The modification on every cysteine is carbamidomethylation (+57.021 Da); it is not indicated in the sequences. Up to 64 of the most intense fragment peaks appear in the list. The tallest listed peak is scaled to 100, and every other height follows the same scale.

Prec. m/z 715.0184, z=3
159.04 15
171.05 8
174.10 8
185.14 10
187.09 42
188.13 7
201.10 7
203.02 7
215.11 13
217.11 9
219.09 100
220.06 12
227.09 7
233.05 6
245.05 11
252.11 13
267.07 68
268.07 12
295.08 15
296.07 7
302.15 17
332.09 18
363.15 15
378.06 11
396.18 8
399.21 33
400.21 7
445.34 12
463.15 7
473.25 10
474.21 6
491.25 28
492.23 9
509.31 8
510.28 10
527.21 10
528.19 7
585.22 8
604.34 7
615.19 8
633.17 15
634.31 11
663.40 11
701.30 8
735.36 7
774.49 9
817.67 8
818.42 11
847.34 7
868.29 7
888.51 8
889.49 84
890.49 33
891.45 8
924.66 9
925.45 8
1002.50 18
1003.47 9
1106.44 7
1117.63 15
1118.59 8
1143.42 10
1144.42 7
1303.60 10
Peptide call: YMTISDEWDIPEK(+8)QPFK(+8)
ID confidence: 99%
Mods: a heavy SILAC label on K13 and a heavy SILAC label on K17
Molecular formula: C86[13C]12H143N17[15N]4O30S
Theoretical neutral mass: 2142.0314 Da
From protein: Eukaryotic translation initiation factor 3 subunit B (EIF3B, P55884)
Taxon: Homo sapiens
Order taken from the database: Y1-M2, I4-S5, D6-E7, P11-E12, F16-K17
What each peak is: 159.04 -> imm(W) | 267.07 -> a2 | 295.08 -> b2 | 302.15 -> y2 | 332.09 -> y5^2 | 378.06 -> b3-H2O | 396.18 -> b3 | 399.21 -> y3 | 400.21 -> y3 M+1 | 445.34 -> y7^2 | 491.25 -> b4-H2O | 492.23 -> b4-H2O M+1 | 510.28 -> y4-NH3 | 527.21 -> y4 | 663.40 -> y5 | 774.49 -> y12^2 | 889.49 -> y7 | 890.49 -> y7 M+1 | 1002.50 -> y8 | 1003.47 -> y8 M+1 | 1117.63 -> y9 | 1118.59 -> y9 M+1 | 1303.60 -> y10

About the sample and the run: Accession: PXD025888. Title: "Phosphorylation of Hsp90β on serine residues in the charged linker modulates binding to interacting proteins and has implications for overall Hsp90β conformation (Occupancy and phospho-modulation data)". The biological material was derived from Homo sapiens. Instrument: Orbitrap Fusion. Fragment masses are of low resolution, good to about 0.5 m/z.